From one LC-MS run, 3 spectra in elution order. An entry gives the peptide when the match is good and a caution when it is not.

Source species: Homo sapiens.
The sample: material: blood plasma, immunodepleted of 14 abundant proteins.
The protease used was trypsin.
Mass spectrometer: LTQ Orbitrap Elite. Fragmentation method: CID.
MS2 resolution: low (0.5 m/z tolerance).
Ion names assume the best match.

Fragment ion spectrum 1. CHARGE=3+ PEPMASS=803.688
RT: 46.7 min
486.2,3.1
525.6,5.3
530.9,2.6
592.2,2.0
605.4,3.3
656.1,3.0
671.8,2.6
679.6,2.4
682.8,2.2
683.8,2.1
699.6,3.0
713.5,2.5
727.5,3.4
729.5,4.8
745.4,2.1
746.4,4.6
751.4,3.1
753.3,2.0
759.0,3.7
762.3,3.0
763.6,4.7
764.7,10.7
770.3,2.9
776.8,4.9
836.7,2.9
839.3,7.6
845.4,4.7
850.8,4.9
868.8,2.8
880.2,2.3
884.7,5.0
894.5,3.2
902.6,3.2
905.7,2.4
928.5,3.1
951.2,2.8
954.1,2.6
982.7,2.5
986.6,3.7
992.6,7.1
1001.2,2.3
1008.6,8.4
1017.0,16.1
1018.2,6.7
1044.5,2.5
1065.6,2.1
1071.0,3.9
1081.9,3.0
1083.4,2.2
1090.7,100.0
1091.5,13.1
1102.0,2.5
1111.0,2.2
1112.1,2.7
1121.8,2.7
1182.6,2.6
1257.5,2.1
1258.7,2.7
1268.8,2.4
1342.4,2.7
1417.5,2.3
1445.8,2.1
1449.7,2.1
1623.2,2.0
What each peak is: y10 = 1182.6, y12^2 +SQ = 699.6, y14^2 +EY = 845.4, y17^2 +NNN(+0.98) = 1017.0, y18^2 +F = 1090.7, y6-NH3 = 751.4
Best match: TQFNNN(+0.98)EYSQDLDAYNTKDK
Match confidence: 35%
Could also be: TQFNN(+0.98)NEYSQDLDAYNTKDK (30%); TQFN(+0.98)NNEYSQDLDAYNTKDK (30%)

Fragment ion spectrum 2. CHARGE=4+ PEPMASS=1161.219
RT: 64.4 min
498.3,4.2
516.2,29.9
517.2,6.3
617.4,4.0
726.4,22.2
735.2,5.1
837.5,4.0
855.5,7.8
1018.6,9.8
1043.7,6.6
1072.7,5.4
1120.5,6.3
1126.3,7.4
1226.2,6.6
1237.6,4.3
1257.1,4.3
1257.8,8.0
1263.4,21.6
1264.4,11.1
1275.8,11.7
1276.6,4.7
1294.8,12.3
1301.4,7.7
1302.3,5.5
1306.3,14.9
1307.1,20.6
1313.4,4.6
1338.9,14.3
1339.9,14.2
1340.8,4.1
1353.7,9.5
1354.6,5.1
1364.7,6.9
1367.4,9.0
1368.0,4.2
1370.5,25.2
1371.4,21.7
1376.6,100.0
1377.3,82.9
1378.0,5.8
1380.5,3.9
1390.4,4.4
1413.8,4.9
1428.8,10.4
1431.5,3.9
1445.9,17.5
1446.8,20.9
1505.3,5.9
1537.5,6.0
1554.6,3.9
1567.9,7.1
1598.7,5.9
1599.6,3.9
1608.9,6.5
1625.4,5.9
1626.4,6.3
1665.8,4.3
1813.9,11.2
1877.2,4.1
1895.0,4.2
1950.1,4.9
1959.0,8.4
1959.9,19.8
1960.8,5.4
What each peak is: y5 = 516.2, y7 +PI = 726.4, y8 +E = 855.5, y9 +Y = 1018.6, y11^2 +SQ = 617.4, y24^2 = 1413.8, b11 = 1313.4, b12 +D = 1428.8, b21^2 = 1226.2, b22^2 +V = 1275.8, b23^2 +R = 1353.7, b25^2 +AI = 1445.9, b28^2 +DED = 1625.4, b32^3 = 1263.4, b33^2 +E = 1959.0, b33^3 = 1306.3, b34^3 +P = 1338.9, b35^3 +I = 1376.6, y5-H2O = 498.3, y8-H2O = 837.5, y28-H2O^2 = 1598.7, b14-H2O = 1554.6, b35-H2O^3 or b35-NH3^3 = 1370.5, y5 M+1 = 517.2
Best match: HLVC(+57.02)N(+0.98)GDQDC(+57.02)LDGSDEDDC(+57.02)EDVRAIDEDC(+57.02)SQYEPIPGSQK
Match confidence: 60%

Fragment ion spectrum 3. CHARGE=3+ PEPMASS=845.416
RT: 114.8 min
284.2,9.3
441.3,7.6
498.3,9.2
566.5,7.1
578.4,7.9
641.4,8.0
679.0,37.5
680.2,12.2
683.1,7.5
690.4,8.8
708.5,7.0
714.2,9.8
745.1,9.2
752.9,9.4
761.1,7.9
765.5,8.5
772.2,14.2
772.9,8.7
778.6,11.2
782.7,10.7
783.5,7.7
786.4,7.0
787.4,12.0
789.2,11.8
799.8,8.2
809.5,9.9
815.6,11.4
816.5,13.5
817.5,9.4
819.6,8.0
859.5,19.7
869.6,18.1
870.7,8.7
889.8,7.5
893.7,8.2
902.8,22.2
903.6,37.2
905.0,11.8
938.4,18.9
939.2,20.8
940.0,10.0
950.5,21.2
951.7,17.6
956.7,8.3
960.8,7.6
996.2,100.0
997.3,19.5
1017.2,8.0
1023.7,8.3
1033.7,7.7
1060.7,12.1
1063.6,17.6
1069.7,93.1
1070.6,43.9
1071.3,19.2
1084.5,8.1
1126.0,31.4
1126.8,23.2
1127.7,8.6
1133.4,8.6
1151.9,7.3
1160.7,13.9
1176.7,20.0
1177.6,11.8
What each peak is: y13^2 = 679.0, y14^2 +W = 772.2, y16^2 +SS = 859.5, y17^2 +S = 902.8, y18^2 +A = 938.4, y19^2 +D = 996.2, y20^2 +F = 1069.7, y21^2 +I = 1126.0, b3 +GLL = 284.2, b6-H2O = 641.4, b15-H2O^2 = 787.4
Best match: GLLIFDASSSWGPQ(+0.98)MSASVHLDSK
Match confidence: 55%